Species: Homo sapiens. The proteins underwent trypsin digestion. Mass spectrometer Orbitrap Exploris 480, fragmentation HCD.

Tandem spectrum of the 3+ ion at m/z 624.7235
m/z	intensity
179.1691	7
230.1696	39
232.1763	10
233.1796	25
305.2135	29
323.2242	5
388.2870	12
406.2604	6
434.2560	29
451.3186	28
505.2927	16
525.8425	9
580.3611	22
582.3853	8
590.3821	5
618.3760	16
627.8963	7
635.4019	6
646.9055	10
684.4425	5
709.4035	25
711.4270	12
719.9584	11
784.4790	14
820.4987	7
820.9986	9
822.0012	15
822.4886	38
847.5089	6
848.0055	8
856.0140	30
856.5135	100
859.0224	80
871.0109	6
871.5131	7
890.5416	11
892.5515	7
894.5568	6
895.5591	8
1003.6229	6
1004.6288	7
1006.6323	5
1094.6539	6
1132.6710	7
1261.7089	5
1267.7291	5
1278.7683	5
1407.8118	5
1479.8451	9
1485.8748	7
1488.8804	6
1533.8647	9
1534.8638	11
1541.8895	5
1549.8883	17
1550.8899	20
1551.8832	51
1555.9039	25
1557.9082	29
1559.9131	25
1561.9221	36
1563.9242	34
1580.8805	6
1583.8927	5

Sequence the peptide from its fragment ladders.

The precursor at m/z 624.7235, charge 3+, has a neutral mass of 1871.149 Da.

y series, C-terminal residue first, counted from water plus a proton (19.018):
y1 451.3186: +432.3008 = K(+304.21)
y2 580.3611: +129.0425 = E
y3 709.4035: +129.0424 = E
y4 822.4886: +113.0851 = L/I
Interval from the last y ion to the full peptide (MH+): 1049.67 = a gap of unknown composition

b series from the N-terminal end, starting value H+ (1.007):
b1 434.2560: +433.2487 = E with the terminal +304.21
b2 505.2927: +71.0367 = A
b3 618.3760: +113.0833 = L/I

Between the cleavages of b 618.3760 and y 822.4886, by the precursor mass: 432.30 = K(+304.21)

matched_peptide = [+304.2071]-EALK[+304.2071]LEEK[+304.2071]; calculated_mass = 1871.155 Da. The masses do not tell L from I, so that choice is not read from the ladders.

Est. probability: 0.99
Peak assignments: 305.2135 (whole tag), 406.2604 (a1), 434.2560 (b1), 451.3186 (y1), 505.2927 (b2), 525.8425 (b4²⁺), 580.3611 (y2), 582.3853 (b5²⁺), 590.3821 (a3), 618.3760 (b3), 627.8963 (y5²⁺), 646.9055 (b6²⁺), 684.4425 (y6²⁺), 709.4035 (y3), 711.4270 (b7²⁺), 719.9584 (y7²⁺), 822.4886 (y4)